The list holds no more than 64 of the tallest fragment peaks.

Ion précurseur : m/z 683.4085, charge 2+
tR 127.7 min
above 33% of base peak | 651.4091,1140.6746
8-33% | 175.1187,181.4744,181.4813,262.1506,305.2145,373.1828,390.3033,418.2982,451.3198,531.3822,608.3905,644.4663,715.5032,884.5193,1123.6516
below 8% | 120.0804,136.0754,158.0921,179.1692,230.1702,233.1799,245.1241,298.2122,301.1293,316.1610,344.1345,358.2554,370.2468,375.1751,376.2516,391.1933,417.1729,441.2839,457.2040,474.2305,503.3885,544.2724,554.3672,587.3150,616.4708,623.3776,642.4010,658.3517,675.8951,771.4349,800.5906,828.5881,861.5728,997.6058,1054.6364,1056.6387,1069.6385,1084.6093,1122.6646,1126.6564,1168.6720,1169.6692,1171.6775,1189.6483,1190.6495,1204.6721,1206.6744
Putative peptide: (+304.21)-LLLAIM(+15.99)ESR (confidence 0.60); alternatively (+304.21)-LLLALM(+15.99)ESR (confidence 0.40)
Mass alone cannot separate the I and L versions.
Explained peaks (top candidate): 651.4091 = precursor-CH4SO^2, 715.5032 = b4, 262.1506 = y2, 644.4663 = b3, 531.3822 = b2, 418.2982 = b1, 884.5193 = y8-CH4SO, 175.1187 = y1, 305.2145 = tag ion, 390.3033 = a1, 373.1828 = y3-H2O, 828.5881 = b5, 771.4349 = y7-CH4SO, 391.1933 = y3, 658.3517 = y6-CH4SO, 800.5906 = a5, 245.1241 = y2-NH3, 158.0921 = y1-NH3, 298.2122 = LLA internal, 616.4708 = a3, 474.2305 = y4-CH4SO, 503.3885 = a2, 587.3150 = y5-CH4SO

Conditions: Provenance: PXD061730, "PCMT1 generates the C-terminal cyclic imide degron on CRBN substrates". Species in the dataset: Homo sapiens and Mus musculus. Conditions of this sample: run type: fraction series; material: hippocampus; tmt channels: wild type and Crbn knockout mice (4 each); fraction: 7. Enzymatic digestion was performed using trypsin. Fragment spectra were generated by HCD and measured on Orbitrap Eclipse.